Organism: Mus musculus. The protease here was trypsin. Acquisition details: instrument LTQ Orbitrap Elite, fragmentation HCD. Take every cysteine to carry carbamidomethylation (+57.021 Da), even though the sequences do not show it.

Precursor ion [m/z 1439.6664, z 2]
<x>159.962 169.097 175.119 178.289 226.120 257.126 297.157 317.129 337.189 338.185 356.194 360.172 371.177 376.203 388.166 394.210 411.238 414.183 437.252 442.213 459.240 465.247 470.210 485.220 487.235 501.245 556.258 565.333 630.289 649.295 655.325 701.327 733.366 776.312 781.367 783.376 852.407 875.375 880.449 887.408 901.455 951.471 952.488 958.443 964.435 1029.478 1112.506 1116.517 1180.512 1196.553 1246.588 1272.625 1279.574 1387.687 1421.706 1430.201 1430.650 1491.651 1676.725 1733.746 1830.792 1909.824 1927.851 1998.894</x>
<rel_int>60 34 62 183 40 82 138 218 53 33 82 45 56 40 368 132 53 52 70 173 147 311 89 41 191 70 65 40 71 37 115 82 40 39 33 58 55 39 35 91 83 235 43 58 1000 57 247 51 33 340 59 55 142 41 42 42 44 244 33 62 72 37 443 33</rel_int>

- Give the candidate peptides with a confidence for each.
  MGQAVPAPAGAPPGGQPDYSAAWAEYYR (confidence 0.99)

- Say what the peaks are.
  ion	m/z
int(PA)	169.097
y1	175.119
int(QP)	226.120
int(GQA)	257.126
int(APAG)	297.157
b3	317.129
int(PAPA)	337.189
y2	338.185
int(GQAV)	356.194
a4	360.172
b4	388.166
int(PAPAG)	394.210
a5	459.240
int(PAPAGA)	465.247
b5-NH3	470.210
b5	487.235
y3	501.245
y4	630.289
b7	655.325
y5	701.327
b10	880.449
y6	887.408
b11	951.471
y7	958.443
y17²⁺	964.435
y8	1029.478
y21²⁺	1112.506
y9	1116.517
y23²⁺	1196.553
y10	1279.574
b16	1387.687
parent-H2O²⁺	1430.650
y12	1491.651
y14	1676.725
y15	1733.746
y16	1830.792
y17-H2O	1909.824
y17	1927.851
y18	1998.894